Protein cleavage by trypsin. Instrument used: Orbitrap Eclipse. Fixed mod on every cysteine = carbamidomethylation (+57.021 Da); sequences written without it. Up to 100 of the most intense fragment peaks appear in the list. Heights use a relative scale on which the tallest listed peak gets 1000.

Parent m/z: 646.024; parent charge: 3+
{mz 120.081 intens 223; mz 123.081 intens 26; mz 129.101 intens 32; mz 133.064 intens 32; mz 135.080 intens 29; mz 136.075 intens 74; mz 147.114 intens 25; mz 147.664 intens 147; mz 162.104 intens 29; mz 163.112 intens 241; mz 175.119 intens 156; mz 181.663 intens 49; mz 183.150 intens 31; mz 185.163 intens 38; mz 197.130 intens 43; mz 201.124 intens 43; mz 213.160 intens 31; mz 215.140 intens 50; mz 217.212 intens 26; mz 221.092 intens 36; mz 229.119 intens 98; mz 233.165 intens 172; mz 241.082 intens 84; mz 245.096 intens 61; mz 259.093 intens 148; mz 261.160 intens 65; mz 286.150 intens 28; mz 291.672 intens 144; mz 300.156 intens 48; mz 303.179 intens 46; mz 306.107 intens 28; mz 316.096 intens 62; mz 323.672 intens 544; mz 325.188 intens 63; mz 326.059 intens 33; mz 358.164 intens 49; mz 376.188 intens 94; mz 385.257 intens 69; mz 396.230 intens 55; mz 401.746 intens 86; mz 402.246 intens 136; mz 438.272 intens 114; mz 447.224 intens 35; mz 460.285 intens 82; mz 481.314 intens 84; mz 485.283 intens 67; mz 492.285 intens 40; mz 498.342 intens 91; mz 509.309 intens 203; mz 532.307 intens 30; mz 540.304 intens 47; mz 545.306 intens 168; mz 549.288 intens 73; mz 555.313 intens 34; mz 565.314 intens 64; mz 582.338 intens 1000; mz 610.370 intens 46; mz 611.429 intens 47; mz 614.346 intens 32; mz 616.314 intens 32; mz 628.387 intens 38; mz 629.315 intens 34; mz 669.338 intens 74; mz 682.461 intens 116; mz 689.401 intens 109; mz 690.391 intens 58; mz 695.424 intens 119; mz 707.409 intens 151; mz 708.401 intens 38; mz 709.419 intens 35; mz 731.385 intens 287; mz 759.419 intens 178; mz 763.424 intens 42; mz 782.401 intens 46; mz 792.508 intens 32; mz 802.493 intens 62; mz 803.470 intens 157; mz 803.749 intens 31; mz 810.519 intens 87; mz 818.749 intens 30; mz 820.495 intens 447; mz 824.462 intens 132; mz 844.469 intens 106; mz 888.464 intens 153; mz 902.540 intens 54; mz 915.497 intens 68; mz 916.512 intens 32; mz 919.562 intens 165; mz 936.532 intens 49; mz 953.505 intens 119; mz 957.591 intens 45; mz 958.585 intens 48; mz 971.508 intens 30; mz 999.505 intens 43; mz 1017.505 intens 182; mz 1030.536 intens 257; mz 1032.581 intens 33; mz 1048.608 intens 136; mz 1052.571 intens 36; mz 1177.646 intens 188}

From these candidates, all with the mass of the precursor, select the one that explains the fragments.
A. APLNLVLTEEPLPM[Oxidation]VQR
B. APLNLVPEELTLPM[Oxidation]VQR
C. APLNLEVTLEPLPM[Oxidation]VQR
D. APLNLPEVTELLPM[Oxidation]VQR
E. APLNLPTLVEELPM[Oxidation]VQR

The peptide is APLNLPTLVEELPM[Oxidation]VQR (E).

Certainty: confident
Assignments: 175.119 = y1, 286.150 = y2-NH3, 291.672 = y5-CH4SO^2, 303.179 = y2, 323.672 = y5^2, 325.188 = PLN internal, 358.164 = VEE internal, 396.230 = b4, 402.246 = y3, 438.272 = PLNL internal, 481.314 = a5, 485.283 = y4-CH4SO, 492.285 = b5-NH3, 509.309 = b5, 540.304 = PTLVE internal, 549.288 = y4, 582.338 = y5-CH4SO, 629.315 = y5-NH3, 689.401 = b7-H2O, 690.391 = b7-NH3, 695.424 = y6-CH4SO, 707.409 = b7, 759.419 = y6, 803.470 = b8-NH3, 820.495 = b8, 824.462 = y7-CH4SO, 888.464 = y7, 902.540 = b9-NH3, 919.562 = b9, 953.505 = y8-CH4SO, 999.505 = y8-H2O, 1017.505 = y8, 1048.608 = b10, 1052.571 = y9-CH4SO, 1177.646 = b11